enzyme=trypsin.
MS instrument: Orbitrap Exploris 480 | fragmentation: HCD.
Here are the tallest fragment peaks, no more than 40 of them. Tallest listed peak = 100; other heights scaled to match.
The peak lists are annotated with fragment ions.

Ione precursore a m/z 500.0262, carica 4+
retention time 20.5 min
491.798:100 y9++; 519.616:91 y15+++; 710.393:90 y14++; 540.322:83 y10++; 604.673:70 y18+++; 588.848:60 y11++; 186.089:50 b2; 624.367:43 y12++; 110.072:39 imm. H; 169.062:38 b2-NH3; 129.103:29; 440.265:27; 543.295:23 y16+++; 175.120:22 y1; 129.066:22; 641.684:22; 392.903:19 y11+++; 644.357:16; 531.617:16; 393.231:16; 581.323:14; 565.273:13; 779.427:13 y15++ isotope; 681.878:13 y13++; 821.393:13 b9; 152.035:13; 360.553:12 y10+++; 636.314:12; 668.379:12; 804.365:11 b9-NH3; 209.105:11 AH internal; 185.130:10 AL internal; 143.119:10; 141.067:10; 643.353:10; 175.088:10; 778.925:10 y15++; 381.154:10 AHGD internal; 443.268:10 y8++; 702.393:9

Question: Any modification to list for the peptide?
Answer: No modifications to list.

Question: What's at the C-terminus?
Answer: Arginine, symbol R.

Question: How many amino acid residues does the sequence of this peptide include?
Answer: A total of 20 residues.

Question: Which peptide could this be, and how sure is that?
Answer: {"GQALAHGDAPPPALAEAVRR": "high, 99%"}

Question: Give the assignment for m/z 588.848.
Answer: What appears at m/z 588.848 is y11++, namely the last 11 residues (PPPALAEAVRR), charge 2+.

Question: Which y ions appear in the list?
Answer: y1, y8, y9, y10, y11, y12, y13, y14, y15, y16 and y18.

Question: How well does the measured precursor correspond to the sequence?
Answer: Error in ppm: +7.7 (calculated m/z 500.0223).